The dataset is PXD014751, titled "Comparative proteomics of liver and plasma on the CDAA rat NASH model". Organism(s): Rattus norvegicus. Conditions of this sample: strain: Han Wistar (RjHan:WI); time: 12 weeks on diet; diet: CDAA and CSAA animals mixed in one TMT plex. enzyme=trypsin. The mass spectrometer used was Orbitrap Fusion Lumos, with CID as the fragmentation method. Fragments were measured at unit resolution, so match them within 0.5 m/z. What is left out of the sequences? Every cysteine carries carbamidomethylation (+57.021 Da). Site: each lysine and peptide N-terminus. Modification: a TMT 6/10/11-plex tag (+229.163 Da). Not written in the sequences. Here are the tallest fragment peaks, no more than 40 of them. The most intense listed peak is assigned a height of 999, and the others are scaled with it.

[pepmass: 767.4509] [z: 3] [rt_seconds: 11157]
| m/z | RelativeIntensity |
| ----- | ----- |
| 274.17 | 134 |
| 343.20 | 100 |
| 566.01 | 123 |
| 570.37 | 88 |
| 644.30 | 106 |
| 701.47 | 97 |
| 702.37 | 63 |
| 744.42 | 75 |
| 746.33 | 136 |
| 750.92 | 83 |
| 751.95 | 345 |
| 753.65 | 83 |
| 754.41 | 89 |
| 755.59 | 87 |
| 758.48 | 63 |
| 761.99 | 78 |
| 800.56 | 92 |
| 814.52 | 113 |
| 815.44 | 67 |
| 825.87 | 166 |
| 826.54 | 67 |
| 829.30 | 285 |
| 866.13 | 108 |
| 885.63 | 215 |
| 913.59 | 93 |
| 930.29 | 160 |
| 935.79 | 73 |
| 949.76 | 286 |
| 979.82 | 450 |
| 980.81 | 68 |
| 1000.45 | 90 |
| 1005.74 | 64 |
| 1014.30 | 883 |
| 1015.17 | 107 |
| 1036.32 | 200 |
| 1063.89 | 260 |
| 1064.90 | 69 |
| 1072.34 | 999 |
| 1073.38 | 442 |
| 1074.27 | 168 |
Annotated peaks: 274.17 = y2 | 644.30 = y5 | 566.01 = y7++ | 744.42 = y10++ | 800.56 = y11++ | 866.13 = y12++ | 930.29 = y13++ | 979.82 = y14++ | 343.20 = b1 | 570.37 = b3 | 701.47 = b4 | 814.52 = b5 | 913.59 = b6 | 829.30 = b10++ | 885.63 = b11++ | 949.76 = b12++ | 1014.30 = b13++ | 1063.89 = b14++ | 815.44 = b5 isotope
Likeliest peptide: IVQMLVQEKELQEVR
ID confidence: confident, 99%
Modifications: only the fixed ones | Elemental formula: C96[13C]8H180N24[15N]2O29S | Precursor error: -1.3 ppm | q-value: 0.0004 | Stretches of unproven order: Q7-E8, K9-E10